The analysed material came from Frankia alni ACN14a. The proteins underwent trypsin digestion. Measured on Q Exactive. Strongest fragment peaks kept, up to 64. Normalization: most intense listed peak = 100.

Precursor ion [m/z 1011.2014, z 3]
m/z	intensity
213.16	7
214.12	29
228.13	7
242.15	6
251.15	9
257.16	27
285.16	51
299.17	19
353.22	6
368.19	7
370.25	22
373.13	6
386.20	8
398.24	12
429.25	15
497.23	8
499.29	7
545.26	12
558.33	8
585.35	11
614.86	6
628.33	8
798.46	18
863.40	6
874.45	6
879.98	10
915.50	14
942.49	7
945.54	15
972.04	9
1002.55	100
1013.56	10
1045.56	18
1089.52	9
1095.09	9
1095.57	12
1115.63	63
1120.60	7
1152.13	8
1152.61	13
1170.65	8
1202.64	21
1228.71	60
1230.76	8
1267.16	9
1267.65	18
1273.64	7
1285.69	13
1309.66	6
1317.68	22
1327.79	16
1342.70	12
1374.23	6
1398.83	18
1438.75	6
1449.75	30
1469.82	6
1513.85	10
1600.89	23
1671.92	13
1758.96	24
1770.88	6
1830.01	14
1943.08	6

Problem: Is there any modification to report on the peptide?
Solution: Yes, the peptide bears oxidation on M11.

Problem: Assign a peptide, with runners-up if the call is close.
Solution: GVGAITETNVM(+15.99)LASASDAVIIGFNVRPQGK
How sure: 99%
Also possible: n/a

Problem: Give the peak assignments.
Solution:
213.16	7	int. VI
214.12	29	b3
228.13	7	int. VGA
242.15	6	int. GAI
251.15	9	?
257.16	27	a4
285.16	51	b4
299.17	19	?
353.22	6	?
368.19	7	?
370.25	22	a5
373.13	6	?
386.20	8	?
398.24	12	b5
429.25	15	y4
497.23	8	?
499.29	7	b6
545.26	12	?
558.33	8	y10^2
585.35	11	y5
614.86	6	y11^2
628.33	8	b7
798.46	18	y7
863.40	6	?
874.45	6	?
879.98	10	y17^2
915.50	14	y18^2
942.49	7	b10
945.54	15	y8
972.04	9	y19^2
1002.55	100	y9
1013.56	10	y20-64^2
1045.56	18	y20^2
1089.52	9	b11
1095.09	9	y21^2
1095.57	12	?
1115.63	63	y10
1120.60	7	?
1152.13	8	y22^2
1152.61	13	?
1170.65	8	y23-64^2
1202.64	21	y23^2
1228.71	60	y11
1230.76	8	?
1267.16	9	y24^2
1267.65	18	y24^2 13C
1273.64	7	b13
1285.69	13	y25-64^2
1309.66	6	?
1317.68	22	y25^2
1327.79	16	y12
1342.70	12	?
1374.23	6	y26^2
1398.83	18	y13
1438.75	6	?
1449.75	30	?
1469.82	6	?
1513.85	10	y14
1600.89	23	y15
1671.92	13	y16
1758.96	24	y17
1770.88	6	?
1830.01	14	y18
1943.08	6	y19

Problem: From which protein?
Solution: Translation initiation factor IF-2 (infB, Q0RDS4), residues 856 to 885.

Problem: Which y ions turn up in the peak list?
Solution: y4, y5, y7, y8, y9, y10, y11, y12, y13, y14, y15, y16, y17, y18, y19, y20, y21, y22, y23, y24, y25 and y26.